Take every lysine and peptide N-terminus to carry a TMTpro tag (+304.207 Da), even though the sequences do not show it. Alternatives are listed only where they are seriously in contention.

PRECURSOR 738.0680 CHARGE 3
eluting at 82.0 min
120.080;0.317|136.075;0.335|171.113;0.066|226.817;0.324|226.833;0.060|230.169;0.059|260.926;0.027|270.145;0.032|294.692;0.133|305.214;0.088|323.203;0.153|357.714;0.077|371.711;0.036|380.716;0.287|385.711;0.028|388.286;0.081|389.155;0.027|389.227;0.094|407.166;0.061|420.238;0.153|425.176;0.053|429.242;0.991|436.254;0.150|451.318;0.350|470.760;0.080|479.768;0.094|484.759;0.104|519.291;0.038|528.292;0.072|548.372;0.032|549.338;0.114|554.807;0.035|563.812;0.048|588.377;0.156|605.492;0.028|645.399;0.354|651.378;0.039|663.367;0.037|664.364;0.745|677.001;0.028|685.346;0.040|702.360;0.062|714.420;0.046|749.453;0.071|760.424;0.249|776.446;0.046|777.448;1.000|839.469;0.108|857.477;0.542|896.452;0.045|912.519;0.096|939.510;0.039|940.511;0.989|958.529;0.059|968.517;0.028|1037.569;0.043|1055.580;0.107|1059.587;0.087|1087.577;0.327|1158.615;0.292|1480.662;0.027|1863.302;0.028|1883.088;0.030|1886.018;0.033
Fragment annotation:
y1+	451.32
y2+	588.38
y2++	294.69
y3+	645.40
y3++	323.20
b1+	436.25
b2+	549.34
b3+	664.36
b4+	777.45
b5+	940.51
b6+	1087.58
b7+	1158.62
y4-NH3++	371.71
y5-NH3+	839.47
y5-NH3++	420.24
y6-NH3++	470.76
y7-NH3+	1037.57
y7-NH3++	519.29
y8-NH3++	554.81
a4+	749.45
a5+	912.52
a6+	1059.59
int(APT)	270.15
Imm-F	120.08
Imm-Y	136.08
cleaved tag	305.21
Candidate: MIDLYFAPTPNGHK (confidence 90%)
Modifications: only the fixed ones
Calculated monoisotopic mass: 2211.2007 Da
Share of listed intensity explained: 61%
Bonds covered: 10 of 13
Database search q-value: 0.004

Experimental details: Protein cleavage by trypsin. Instrument for these spectra: Orbitrap Fusion Lumos.